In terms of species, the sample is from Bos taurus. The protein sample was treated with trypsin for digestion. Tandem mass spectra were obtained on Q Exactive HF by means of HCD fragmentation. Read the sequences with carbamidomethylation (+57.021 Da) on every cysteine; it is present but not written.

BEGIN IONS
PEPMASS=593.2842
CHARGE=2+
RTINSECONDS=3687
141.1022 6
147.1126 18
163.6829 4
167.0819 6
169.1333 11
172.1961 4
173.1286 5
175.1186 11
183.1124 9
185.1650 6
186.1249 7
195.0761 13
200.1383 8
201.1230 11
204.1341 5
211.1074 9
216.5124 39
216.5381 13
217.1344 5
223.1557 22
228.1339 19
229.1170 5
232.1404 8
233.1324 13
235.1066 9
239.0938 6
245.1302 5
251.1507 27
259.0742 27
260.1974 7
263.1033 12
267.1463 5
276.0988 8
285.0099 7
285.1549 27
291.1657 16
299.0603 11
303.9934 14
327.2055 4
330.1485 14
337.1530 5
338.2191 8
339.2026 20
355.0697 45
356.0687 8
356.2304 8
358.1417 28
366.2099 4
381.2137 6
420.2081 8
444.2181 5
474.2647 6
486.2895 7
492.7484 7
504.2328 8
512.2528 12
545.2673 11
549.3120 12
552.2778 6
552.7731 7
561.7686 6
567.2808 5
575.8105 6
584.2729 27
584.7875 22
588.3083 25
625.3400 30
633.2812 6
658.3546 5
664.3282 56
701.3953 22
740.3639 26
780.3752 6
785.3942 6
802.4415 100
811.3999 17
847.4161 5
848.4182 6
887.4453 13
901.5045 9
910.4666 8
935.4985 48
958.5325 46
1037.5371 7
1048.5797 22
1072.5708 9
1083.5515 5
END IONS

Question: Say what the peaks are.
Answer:
- y6, 664.3282
- b3-NH3, 358.1417
- b2-NH3, 259.0742
- p-H2O++, 584.2729
- y1, 147.1126
- y7, 811.3999
- y3, 291.1657
- y8, 910.4666
- y4, 420.2081
- b2, 276.0988
- y2-H2O, 186.1249
- y2, 204.1341
- y5, 567.2808

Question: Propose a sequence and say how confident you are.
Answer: QM(+15.99)VFPFESGK
P(correct): 0.99

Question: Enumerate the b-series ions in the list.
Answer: b2.